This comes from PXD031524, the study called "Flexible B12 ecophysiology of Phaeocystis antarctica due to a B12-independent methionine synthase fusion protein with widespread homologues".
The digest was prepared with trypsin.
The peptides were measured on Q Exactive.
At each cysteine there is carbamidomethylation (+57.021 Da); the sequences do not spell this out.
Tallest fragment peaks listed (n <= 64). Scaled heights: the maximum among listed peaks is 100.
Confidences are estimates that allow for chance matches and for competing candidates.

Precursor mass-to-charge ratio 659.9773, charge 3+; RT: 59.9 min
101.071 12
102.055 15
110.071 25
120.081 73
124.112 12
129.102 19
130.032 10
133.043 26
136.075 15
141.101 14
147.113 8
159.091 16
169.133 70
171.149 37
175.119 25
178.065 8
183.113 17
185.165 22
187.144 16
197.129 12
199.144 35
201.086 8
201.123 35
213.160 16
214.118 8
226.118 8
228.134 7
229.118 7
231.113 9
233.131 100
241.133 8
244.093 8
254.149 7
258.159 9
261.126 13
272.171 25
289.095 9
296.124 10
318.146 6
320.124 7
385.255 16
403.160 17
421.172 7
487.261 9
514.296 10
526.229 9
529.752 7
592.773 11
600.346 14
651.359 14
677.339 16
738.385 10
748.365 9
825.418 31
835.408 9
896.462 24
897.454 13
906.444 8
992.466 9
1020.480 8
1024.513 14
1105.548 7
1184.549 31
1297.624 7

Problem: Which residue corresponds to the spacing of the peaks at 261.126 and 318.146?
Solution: Observed 57.020, residue mass 57.021, matched to glycine (G).

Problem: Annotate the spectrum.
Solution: 101.071 is Imm-Q; 102.055 is Imm-E; 110.071 is Imm-H; 120.081 is Imm-F; 133.043 is Imm-C(cam); 175.119 is y1; 197.129 is b2-CH4SO; 233.131 is a2; 254.149 is b3-CH4SO; 261.126 is b2; 272.171 is y2; 318.146 is b3; 320.124 is int GDF; 385.255 is y3; 421.172 is int GDFT; 514.296 is y4; 592.773 is y10++; 651.359 is y5; 738.385 is y6; 825.418 is y7; 896.462 is y8; 1024.513 is y9; 1184.549 is y10; 1297.624 is y11

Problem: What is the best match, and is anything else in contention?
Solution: M[Oxidation]IGDFTICQASSHELPR, firm

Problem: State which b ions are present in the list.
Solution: b2 and b3.

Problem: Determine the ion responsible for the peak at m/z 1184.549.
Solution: mz=1184.549; ion=y10; description=the last 10 residues (CQASSHELPR), charge 1+